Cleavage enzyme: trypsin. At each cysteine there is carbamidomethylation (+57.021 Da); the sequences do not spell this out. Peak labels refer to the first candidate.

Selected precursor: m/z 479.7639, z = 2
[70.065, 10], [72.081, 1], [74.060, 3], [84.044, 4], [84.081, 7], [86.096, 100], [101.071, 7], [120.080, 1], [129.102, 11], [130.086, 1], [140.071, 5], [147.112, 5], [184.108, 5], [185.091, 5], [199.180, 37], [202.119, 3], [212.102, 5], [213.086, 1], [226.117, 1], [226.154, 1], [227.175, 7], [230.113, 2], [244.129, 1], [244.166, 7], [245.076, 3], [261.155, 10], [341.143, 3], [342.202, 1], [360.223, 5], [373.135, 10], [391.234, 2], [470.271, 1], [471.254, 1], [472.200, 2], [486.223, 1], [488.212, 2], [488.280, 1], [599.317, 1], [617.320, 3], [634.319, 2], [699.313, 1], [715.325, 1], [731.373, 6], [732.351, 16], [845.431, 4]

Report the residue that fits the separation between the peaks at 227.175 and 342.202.
The observed gap, 115.027, agrees with the residue mass of asparagine (N) with deamidation, 115.027.

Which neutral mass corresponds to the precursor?
957.513 Da, i.e. (m/z − 1.00728) × 2.

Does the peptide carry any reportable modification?
Yes, modified as follows: deamidation on N3.

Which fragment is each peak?
72.081  imm V
84.044  imm E-H2O
84.081  imm K-NH3
86.096  imm L/I
101.071  imm Q
129.102  y1-H2O
130.086  y1-NH3
147.112  y1
199.180  a2
227.175  b2
244.129  y2-NH3
245.076  int(N[Deamidated]E)
261.155  y2
342.202  b3
360.223  y3
373.135  int(N[Deamidated]EQ)
470.271  y4-H2O
472.200  int(N[Deamidated]EQV)
488.280  y4
599.317  y5-H2O
617.320  y5
715.325  y6-NH3
732.351  y6
845.431  y7

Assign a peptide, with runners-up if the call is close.
LLN[Deamidated]EQVNK - 0.99

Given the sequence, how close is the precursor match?
Error in ppm: +0.1 (calculated m/z 479.7638).

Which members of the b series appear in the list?
b2 and b3.